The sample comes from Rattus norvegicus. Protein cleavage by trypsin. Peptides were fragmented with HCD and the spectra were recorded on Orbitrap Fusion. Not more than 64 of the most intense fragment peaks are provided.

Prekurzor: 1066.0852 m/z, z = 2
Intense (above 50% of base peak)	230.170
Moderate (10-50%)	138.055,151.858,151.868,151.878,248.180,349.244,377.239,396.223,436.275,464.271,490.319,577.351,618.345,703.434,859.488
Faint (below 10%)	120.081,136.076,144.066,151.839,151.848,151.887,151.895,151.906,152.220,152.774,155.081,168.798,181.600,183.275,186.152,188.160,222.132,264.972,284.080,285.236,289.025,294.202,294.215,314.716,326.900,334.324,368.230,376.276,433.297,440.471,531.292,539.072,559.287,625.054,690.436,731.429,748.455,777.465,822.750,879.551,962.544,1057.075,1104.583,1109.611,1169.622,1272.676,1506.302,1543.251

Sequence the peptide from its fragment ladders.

Precursor m/z 1066.0852, charge 2+, neutral mass 2130.156 Da.

We read the y series from the C-terminus, starting from water plus a proton (19.018):
y1 376.276: +357.258 = K(+229.16)
y2 433.297: +57.021 = G
y3 490.319: +57.022 = G
y4 577.351: +87.032 = S
y5 690.436: +113.085 = L/I
y6 777.465: +87.029 = S
y8 962.544: +185.079 = a mass that would fit A + N, or G + Q
y9 1109.611: +147.067 = F
y10 1272.676: +163.065 = Y
From the last y ion to the intact peptide (MH+): 858.49 = an open gap

In the b series, reading runs from the N-terminus and begins at a proton (1.007):
b1 377.239: +376.232 = F with the terminal +229.16
b2 464.271: +87.032 = S
b4 618.345: +154.074 = a mass that would fit G + P
b5 731.429: +113.084 = L/I
b6 859.488: +128.059 = Q
b8 1169.622: +310.134 = a mass that would fit F + Y

The steps fix [+229.1629]-FS<gap 154.074>LQYF<gap 185.079>SLSGGK[+229.1629], where a mass stands for residues that they leave open. Leu and Ile weigh the same, so both are written L.

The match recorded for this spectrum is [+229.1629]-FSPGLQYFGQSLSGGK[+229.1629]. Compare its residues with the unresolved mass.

154.074 = PG (calculated 154.074)
185.079 = GQ (calculated 185.080)
The whole peptide comes to 2130.152 Da, against 2130.156 measured.

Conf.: 99%
Fragment assignments: 120.081 (immonium F), 136.076 (immonium Y), 230.170 (tag ion), 349.244 (a1), 376.276 (y1), 377.239 (b1), 396.223 (internal-PGLQ), 433.297 (y2), 436.275 (a2), 464.271 (b2), 490.319 (y3), 559.287 (internal-PGLQY), 577.351 (y4), 618.345 (b4), 690.436 (y5), 703.434 (a5), 731.429 (b5), 777.465 (y6), 859.488 (b6), 962.544 (y8), 1057.075 (precursor-H2O++), 1109.611 (y9), 1169.622 (b8), 1272.676 (y10)